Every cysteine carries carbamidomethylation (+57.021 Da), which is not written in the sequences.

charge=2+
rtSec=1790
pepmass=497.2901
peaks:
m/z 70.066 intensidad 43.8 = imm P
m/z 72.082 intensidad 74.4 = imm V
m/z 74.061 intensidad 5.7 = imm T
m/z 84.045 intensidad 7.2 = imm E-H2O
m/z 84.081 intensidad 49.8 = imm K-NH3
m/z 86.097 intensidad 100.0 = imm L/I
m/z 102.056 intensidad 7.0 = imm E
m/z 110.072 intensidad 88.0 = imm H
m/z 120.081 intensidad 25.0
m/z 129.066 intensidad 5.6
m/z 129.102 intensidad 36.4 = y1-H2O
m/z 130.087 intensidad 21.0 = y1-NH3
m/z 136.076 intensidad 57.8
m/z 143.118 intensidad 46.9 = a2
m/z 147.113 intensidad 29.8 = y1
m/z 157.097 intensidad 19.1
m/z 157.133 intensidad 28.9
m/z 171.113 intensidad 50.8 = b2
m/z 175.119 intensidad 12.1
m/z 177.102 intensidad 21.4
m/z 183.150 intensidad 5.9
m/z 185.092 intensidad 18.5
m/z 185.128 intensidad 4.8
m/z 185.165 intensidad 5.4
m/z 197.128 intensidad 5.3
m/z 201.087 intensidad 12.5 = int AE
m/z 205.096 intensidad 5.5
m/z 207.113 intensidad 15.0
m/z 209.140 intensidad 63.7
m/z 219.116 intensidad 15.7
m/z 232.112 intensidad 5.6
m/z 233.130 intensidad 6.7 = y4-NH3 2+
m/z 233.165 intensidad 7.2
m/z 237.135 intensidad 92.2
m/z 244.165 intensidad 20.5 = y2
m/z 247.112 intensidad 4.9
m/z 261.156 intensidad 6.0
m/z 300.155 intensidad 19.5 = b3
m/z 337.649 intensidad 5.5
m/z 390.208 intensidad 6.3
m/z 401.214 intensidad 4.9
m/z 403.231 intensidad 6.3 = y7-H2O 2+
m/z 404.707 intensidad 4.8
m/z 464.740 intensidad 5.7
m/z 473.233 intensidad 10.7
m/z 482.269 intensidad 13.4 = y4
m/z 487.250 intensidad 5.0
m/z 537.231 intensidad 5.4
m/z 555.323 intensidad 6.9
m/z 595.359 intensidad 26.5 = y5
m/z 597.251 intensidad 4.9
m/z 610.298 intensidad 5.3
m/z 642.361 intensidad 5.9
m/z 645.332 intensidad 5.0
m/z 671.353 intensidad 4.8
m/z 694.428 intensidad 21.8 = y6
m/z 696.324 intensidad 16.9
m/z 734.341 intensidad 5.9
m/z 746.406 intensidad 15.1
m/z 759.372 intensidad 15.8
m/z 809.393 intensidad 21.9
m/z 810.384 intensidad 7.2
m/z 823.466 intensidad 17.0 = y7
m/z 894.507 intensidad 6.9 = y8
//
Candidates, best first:
1) VAEVITHPK (confident)
Modifications: none
Monoisotopic mass: 992.5655 Da
Precursor error: +0.2 ppm
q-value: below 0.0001
Protein match: LD47230p (tpr, Q9W2C8)
Species: Drosophila melanogaster
Measured neutral mass: 992.566 Da
Order not fixed by the main ion series: T6-H7

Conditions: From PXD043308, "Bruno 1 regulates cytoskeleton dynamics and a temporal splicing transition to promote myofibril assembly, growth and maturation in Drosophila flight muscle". The material is from Drosophila melanogaster. Recorded for this sample: material: flight muscle. Digestion enzyme: trypsin. Instrument and fragmentation method: Q Exactive HF, HCD.